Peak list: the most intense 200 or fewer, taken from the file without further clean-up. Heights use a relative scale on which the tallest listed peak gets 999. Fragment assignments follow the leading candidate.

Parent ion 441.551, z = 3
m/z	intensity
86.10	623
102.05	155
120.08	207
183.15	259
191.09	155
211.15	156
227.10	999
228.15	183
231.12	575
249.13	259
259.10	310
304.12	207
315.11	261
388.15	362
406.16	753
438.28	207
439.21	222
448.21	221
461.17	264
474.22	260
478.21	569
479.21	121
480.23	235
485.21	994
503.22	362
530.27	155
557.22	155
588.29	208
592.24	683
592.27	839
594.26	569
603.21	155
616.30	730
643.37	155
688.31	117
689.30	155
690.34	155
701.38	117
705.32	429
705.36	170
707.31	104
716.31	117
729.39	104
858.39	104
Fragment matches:
  480.23 y3
  594.26 y4
  406.16 b3
  503.22 b4
  616.30 b5
  729.39 b6
  530.27 y4-64
  690.34 y5-17
  588.29 y9-18^2+
  259.10 b2-18
  388.15 b3-18
  485.21 b4-18
  102.05 a1
  249.13 a2
  120.08 imm F
Best match: EFEPLLNWM[Oxidation]K (confidence 80%)
Precursor neutral mass: 1321.631 Da

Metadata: Organism of origin: Homo sapiens. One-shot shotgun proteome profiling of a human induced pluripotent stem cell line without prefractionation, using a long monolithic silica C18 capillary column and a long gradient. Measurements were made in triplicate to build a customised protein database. Sample conditions: strain: 201B7 induced pluripotent stem cell line (passage 32); material: cell lysate tryptic digest. The protease here was trypsin. Recorded on TripleTOF 5600.